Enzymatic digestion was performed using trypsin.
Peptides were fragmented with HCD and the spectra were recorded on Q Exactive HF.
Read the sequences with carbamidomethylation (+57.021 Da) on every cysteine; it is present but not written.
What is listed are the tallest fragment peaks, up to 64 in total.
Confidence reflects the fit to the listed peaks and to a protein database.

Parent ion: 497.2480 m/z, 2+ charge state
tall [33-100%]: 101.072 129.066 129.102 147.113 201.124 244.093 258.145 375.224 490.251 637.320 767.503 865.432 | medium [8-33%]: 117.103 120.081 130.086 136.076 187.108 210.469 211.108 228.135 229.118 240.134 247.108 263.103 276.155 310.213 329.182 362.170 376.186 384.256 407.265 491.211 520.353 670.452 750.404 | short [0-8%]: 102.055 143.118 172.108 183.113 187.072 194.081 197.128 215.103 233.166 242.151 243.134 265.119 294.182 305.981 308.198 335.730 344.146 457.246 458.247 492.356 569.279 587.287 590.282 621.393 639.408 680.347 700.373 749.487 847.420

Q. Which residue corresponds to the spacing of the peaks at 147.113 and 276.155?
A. Observed 129.042, residue mass 129.043, matched to glutamate (E).

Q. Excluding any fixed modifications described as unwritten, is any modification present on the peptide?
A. None.

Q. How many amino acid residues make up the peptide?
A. Residues: 9.

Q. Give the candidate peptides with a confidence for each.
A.
  GADLFDVEK (confident)

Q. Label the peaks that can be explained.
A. 101.072 [a2] | 102.055 [E immonium] | 120.081 [F immonium] | 129.066 [b2] | 129.102 [y1-H2O] | 130.086 [y1-NH3] | 147.113 [y1] | 187.072 [internal AD] | 187.108 [internal DV-CO] | 201.124 [internal DL-CO] | 215.103 [internal DV] | 229.118 [internal DL] | 244.093 [b3] | 258.145 [y2-H2O] | 263.103 [internal FD] | 276.155 [y2] | 344.146 [internal DVE] | 362.170 [internal FDV] | 375.224 [y3] | 376.186 [internal DLF] | 490.251 [y4] | 491.211 [internal DLFD] | 637.320 [y5] | 750.404 [y6] | 847.420 [y7-H2O] | 865.432 [y7]